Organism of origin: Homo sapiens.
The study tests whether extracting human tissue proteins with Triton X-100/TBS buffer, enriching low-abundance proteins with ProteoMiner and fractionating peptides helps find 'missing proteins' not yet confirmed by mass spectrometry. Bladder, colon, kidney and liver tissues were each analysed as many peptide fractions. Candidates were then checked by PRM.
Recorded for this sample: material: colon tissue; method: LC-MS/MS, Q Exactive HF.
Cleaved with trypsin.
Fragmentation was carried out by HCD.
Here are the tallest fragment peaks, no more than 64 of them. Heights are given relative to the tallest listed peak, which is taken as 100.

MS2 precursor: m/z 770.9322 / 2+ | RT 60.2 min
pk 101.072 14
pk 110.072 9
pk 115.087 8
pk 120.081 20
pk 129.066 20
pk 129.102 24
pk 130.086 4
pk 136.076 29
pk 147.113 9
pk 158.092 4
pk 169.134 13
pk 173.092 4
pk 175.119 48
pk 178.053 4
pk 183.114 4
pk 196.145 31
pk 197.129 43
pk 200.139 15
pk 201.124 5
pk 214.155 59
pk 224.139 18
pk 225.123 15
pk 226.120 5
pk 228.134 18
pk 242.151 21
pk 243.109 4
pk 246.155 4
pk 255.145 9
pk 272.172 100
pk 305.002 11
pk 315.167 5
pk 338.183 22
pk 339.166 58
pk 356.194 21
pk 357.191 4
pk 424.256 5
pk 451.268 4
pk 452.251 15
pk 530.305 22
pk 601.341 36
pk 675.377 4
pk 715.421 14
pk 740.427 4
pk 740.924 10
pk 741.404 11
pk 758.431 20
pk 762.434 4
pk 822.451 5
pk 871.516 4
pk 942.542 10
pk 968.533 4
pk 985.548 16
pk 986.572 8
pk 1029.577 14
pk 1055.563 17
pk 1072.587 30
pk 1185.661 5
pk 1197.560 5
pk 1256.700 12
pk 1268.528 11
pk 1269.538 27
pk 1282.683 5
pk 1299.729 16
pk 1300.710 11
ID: QINLSNIR[Deamidated]AGNLAR
Reliability: 0.99
PTMs: citrullination on R8
Formula: C64H113N23O21
Calculated monoisotopic mass: 1539.8481 Da
Intensity explained: 55%
Backbone bonds with an ion: 10 of 13
Source protein: Staphylococcal nuclease domain-containing protein 1 (SND1, Q7KZF4)
Location: 48-61
Neutral mass: 1539.850 Da
Matched peaks:
pk 101.072 14 = a1
pk 110.072 9 = unassigned
pk 115.087 8 = unassigned
pk 120.081 20 = unassigned
pk 129.066 20 = internal AG
pk 129.102 24 = unassigned
pk 130.086 4 = unassigned
pk 136.076 29 = unassigned
pk 147.113 9 = unassigned
pk 158.092 4 = y1-NH3
pk 169.134 13 = unassigned
pk 173.092 4 = unassigned
pk 175.119 48 = y1
pk 178.053 4 = unassigned
pk 183.114 4 = internal LS-H2O
pk 196.145 31 = unassigned
pk 197.129 43 = unassigned
pk 200.139 15 = internal IN-CO
pk 201.124 5 = internal LS
pk 214.155 59 = a2
pk 224.139 18 = b2-H2O
pk 225.123 15 = b2-NH3
pk 226.120 5 = unassigned
pk 228.134 18 = internal IN
pk 242.151 21 = b2
pk 243.109 4 = internal AGN
pk 246.155 4 = y2
pk 255.145 9 = unassigned
pk 272.172 100 = unassigned
pk 305.002 11 = unassigned
pk 315.167 5 = internal NLS
pk 338.183 22 = b3-H2O
pk 339.166 58 = b3-NH3
pk 356.194 21 = b3
pk 357.191 4 = unassigned
pk 424.256 5 = unassigned
pk 451.268 4 = b4-H2O
pk 452.251 15 = b4-NH3
pk 530.305 22 = y5
pk 601.341 36 = y6
pk 675.377 4 = unassigned
pk 715.421 14 = unassigned
pk 740.427 4 = unassigned
pk 740.924 10 = unassigned
pk 741.404 11 = y7-NH3
pk 758.431 20 = y7
pk 762.434 4 = unassigned
pk 822.451 5 = unassigned
pk 871.516 4 = y8
pk 942.542 10 = unassigned
pk 968.533 4 = y9-NH3
pk 985.548 16 = y9
pk 986.572 8 = unassigned
pk 1029.577 14 = unassigned
pk 1055.563 17 = y10-NH3
pk 1072.587 30 = y10
pk 1185.661 5 = y11
pk 1197.560 5 = unassigned
pk 1256.700 12 = unassigned
pk 1268.528 11 = unassigned
pk 1269.538 27 = unassigned
pk 1282.683 5 = y12-NH3
pk 1299.729 16 = y12
pk 1300.710 11 = unassigned